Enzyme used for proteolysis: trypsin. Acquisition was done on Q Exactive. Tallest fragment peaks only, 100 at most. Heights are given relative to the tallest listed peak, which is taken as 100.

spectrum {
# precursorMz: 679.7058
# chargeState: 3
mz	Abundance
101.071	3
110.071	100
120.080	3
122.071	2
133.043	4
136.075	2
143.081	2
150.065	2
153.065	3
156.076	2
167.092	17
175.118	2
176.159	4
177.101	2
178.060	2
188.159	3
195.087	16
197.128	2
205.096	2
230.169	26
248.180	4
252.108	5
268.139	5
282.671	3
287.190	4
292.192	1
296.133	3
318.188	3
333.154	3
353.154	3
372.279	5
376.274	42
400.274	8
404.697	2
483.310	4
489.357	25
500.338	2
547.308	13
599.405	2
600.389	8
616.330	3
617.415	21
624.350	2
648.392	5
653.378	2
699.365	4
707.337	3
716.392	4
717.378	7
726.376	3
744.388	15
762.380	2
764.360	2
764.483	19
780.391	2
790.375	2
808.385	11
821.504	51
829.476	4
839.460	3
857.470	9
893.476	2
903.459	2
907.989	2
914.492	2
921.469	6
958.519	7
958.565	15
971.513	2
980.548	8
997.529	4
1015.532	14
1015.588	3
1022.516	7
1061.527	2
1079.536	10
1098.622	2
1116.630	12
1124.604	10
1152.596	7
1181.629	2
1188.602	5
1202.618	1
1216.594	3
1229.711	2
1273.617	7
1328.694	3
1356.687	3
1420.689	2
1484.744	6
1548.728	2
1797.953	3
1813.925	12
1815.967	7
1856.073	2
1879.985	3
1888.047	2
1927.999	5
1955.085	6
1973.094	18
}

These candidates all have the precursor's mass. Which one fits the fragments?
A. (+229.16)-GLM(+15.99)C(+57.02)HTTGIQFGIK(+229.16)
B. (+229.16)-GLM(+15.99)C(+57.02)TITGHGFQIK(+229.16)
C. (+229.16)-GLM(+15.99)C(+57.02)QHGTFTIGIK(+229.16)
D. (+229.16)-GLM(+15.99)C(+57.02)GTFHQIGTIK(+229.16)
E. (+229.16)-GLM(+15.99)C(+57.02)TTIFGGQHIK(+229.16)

Final answer: B, (+229.16)-GLM(+15.99)C(+57.02)TITGHGFQIK(+229.16). b and y ions matched in the spectrum: 9 for A, 21 for B, 7 for C, 8 for D and 11 for E.

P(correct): 99%
Explained peaks:
m/z 101.071: Imm-Q
m/z 110.071: Imm-H
m/z 120.080: Imm-F
m/z 133.043: Imm-C(cam)
m/z 167.092: internal-GH-CO
m/z 177.101: internal-GF-CO
m/z 195.087: internal-GH
m/z 205.096: internal-GF
m/z 230.169: whole tag
m/z 252.108: internal-GHG
m/z 287.190: b1
m/z 296.133: internal-TGH
m/z 333.154: internal-GFQ
m/z 353.154: internal-TGHG
m/z 372.279: a2
m/z 376.274: y1
m/z 400.274: b2
m/z 483.310: b3-CH4SO
m/z 489.357: y2
m/z 547.308: b3
m/z 599.405: y3-H2O
m/z 600.389: y3-NH3
m/z 617.415: y3
m/z 707.337: b4
m/z 744.388: b5-CH4SO
m/z 764.483: y4
m/z 780.391: a5
m/z 790.375: b5-H2O
m/z 808.385: b5
m/z 821.504: y5
m/z 857.470: b6-CH4SO
m/z 893.476: a6
m/z 903.459: b6-H2O
m/z 921.469: b6
m/z 958.519: b7-CH4SO
m/z 958.565: y6
m/z 1015.588: y7
m/z 1022.516: b7
m/z 1061.527: b8-H2O
m/z 1079.536: b8
m/z 1098.622: y8-H2O
m/z 1116.630: y8
m/z 1152.596: b9-CH4SO
m/z 1188.602: a9
m/z 1216.594: b9
m/z 1229.711: y9
m/z 1273.617: b10
m/z 1356.687: b11-CH4SO
m/z 1420.689: b11
m/z 1484.744: b12-CH4SO
m/z 1548.728: b12